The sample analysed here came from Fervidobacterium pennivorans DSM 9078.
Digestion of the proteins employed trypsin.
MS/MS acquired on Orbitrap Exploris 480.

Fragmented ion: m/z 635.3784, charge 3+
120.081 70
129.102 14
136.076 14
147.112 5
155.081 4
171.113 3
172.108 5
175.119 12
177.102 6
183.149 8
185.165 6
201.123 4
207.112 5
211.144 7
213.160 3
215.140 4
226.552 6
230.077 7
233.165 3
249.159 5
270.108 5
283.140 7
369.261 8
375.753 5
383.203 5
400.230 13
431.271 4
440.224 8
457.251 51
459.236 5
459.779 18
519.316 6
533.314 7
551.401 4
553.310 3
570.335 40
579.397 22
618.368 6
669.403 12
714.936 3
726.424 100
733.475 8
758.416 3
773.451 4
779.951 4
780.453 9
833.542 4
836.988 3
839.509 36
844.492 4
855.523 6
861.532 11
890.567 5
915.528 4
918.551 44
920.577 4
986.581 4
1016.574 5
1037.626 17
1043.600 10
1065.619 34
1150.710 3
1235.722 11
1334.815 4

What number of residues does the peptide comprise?
18 amino acid residues.

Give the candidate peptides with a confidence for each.
VLRPLPGQGFIGVIGPQR
Assignment confidence: 99%

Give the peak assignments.
120.081: imm F | 155.081: internal PG | 171.113: internal IG | 175.119: y1 | 183.149: internal PL-CO | 185.165: a2 | 211.144: internal PL | 213.160: b2 | 283.140: internal PGQ | 369.261: b3 | 383.203: y3-NH3 | 400.230: y3 | 431.271: b8++ | 440.224: y4-NH3 | 457.251: y4 | 459.779: b9++ | 533.314: b10++ | 551.401: a5 | 553.310: y5-NH3 | 570.335: y5 | 579.397: b5 | 618.368: b12++ | 669.403: y6 | 726.424: y7 | 733.475: b7 | 839.509: y8 | 861.532: b8 | 918.551: b9 | 986.581: y9 | 1037.626: a10 | 1043.600: y10 | 1065.619: b10 | 1235.722: b12

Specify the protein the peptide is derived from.
Diguanylate cyclase (GGDEF) domain-containing protein (Ferpe_0784, H9UBK8), residues 230 to 247.

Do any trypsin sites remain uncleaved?
The peptide contains none.

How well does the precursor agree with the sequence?
Since the calculated m/z is 635.3791, the error works out to -1.2 ppm.

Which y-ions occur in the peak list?
y1, y3, y4, y5, y6, y7, y8, y9 and y10.